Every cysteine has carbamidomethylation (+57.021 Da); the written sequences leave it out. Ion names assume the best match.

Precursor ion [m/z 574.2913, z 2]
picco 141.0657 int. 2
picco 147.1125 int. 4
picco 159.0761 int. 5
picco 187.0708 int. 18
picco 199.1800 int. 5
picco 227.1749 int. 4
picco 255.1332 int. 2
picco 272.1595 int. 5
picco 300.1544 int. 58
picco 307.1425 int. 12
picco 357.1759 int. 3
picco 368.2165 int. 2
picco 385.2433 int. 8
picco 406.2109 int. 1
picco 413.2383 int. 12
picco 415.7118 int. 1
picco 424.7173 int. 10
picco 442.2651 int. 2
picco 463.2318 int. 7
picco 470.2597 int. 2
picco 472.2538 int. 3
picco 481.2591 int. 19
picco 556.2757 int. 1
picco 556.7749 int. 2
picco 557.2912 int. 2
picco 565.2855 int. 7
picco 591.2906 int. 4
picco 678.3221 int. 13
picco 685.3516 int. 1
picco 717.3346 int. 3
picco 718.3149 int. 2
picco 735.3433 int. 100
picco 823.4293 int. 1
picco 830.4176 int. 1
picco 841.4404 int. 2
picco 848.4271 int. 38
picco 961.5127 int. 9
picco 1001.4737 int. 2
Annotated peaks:
147.1125 y1+ +K
307.1425 y2+ +C
406.2109 y3+ +V
463.2318 y4+ +G
591.2906 y5+ +Q
678.3221 y6+ +S
735.3433 y7+ +G
848.4271 y8+ +L
424.7173 y8++
961.5127 y9+ +L
481.2591 y9++
187.0708 b2+ +GE
300.1544 b3+ +L
413.2383 b4+ +L
470.2597 b5+ +G
557.2912 b6+ +S
685.3516 b7+ +Q
841.4404 b9+ +GV
1001.4737 b10+ +C
717.3346 y7-H2O+
718.3149 y7-NH3+
830.4176 y8-H2O+
415.7118 y8-H2O++
472.2538 y9-H2O++
823.4293 b9-H2O+
159.0761 a2+
272.1595 a3+
385.2433 a4+
442.2651 a5+
565.2855 p-H2O++
199.1800 internal LL-CO
227.1749 internal LL
Hits:
1) GELLGSQGVCK [0.99]
Mods: only the fixed ones | Mass error: -2.0 ppm | Explained intensity: 97% | Residues whose order the peaks leave open: G1-E2

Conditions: The sample: run type: standard. Fragmented using HCD. The sample consists of synthetic peptides.